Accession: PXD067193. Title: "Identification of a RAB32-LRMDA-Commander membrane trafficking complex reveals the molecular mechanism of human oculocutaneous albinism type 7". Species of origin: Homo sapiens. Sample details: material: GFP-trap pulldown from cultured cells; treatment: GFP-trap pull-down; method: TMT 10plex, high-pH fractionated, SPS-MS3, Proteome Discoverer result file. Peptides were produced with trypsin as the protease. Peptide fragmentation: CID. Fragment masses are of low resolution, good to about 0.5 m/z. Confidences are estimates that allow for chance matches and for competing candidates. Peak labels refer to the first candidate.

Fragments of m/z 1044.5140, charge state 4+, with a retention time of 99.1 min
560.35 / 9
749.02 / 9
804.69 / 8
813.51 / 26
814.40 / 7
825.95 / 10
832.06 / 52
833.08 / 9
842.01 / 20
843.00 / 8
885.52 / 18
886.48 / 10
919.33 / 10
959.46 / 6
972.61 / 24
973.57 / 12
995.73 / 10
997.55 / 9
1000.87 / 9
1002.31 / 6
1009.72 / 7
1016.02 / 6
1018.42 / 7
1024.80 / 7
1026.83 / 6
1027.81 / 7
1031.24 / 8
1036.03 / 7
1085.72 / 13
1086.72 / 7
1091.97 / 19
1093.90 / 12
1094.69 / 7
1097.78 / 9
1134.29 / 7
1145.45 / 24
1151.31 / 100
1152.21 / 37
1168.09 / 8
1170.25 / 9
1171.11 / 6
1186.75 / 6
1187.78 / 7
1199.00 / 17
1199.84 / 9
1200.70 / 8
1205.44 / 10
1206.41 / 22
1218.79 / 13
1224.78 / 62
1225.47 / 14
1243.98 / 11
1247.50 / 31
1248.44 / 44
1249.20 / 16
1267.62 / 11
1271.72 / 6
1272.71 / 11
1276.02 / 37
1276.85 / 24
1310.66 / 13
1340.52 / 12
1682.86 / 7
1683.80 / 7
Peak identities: y3 +LAK[TMT6plex] at 560.35; y6 +PLD at 885.52; y7 +S at 972.61; y8 +I at 1085.72; y9 +T at 1186.75; y15^2 at 919.33; y16^2 +Y at 1000.87; y17^2 +A at 1036.03; y18^2 +D at 1093.90; y20^2 +PL at 1199.00; y21^2 +P at 1247.50; y21^3 at 832.06; y22^2 +G at 1276.02; y23^2 +E at 1340.52; y30^3 at 1151.31; y31^3 +Y at 1205.44; y32^3 +G at 1224.78; y33^3 +A at 1248.44; y34^3 +A at 1271.72; b9 at 959.46; b14^2 at 749.02; b15^2 +E at 813.51; b16 +G at 1682.86; b16^2 at 842.01; b19^2 +PPL at 995.73; b22^2 +DAY at 1170.25; b31^3 at 1097.78; b35^3 at 1243.98; y6 iso1 at 886.48; y7 iso1 at 973.57; y8 iso1 at 1086.72; b16 iso1 at 1683.80
Candidates, best first:
1. C[Carbamidomethyl]SDAAGYPHATHDLEGPPLDAYSIQGQHTISPLDLAK[TMT6plex] (confident)
Mods: carbamidomethylation on C1 and a TMT 6/10/11-plex tag on K37; Molecular formula: C180[13C]4H281N48[15N]O60S; Calculated mass: 4174.0269 Da; Share of listed intensity explained: 63%; Protein match: Poly(rC)-binding protein 1 (PCBP1, Q15365); Organism: Homo sapiens